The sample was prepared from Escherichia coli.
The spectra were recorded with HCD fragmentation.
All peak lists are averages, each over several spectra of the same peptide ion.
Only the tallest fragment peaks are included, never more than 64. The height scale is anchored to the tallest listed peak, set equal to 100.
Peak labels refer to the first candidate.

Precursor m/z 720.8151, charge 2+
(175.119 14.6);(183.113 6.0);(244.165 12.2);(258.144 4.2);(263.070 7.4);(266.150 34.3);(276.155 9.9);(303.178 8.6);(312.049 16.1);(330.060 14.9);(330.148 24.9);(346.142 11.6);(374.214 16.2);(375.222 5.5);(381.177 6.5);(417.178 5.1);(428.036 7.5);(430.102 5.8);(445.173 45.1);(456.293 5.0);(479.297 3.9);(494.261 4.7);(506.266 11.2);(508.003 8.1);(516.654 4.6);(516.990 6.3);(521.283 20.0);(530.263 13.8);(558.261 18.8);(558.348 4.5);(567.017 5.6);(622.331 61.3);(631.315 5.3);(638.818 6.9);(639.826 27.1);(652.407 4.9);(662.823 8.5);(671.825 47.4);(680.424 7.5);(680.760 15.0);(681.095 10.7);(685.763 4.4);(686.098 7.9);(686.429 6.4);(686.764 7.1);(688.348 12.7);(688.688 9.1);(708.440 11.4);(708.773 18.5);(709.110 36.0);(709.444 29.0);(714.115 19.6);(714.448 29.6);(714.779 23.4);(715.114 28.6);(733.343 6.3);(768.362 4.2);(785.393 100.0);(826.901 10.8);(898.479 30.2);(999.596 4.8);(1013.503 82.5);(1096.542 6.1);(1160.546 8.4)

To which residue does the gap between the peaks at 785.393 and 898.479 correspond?
The separation is 113.086, consistent with leucine or isoleucine (L/I) at residue mass 113.084.

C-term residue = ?
Arginine (R).

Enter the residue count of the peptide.
Length: 11 residues.

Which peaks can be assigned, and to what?
y1 175.12
y2 303.18
y3 374.21
y4 521.28
y5 622.33
y6 785.39
y7 898.48
y8 1013.50
y9 1160.55
y6-NH3 768.36
y9-CH4SO 1096.54
b2-H3PO4 183.11
b3-H3PO4 330.15
b4-H3PO4 445.17
b5-H3PO4 558.26
prec-H3PO4^2 671.83
internal-M[Oxidation]D 263.07
y3 M+1 375.22

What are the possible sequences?
#1 S[Phospho]LM[Oxidation]DLYTFAQR, confident, 99%

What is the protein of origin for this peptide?
DNA-binding transcriptional activator EvgA (evgA, P0ACZ4), residues 190 to 200.